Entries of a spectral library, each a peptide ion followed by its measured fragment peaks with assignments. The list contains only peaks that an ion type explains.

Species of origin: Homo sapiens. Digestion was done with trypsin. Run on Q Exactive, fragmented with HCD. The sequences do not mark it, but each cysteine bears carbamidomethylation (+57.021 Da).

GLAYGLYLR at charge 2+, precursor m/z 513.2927
136.08 | 56 (imm Y)
143.12 | 86 (a2)
171.11 | 76 (b2)
175.12 | 25 (y1)
242.15 | 35 (b3)
271.18 | 5 (y2-NH3)
292.13 | 4 (internal AYG)
334.18 | 6 (internal YGL)
451.27 | 15 (y3)
564.35 | 8 (y4)
621.37 | 100 (y5)
784.43 | 76 (y6)
855.47 | 63 (y7)
Estimated probability: 99%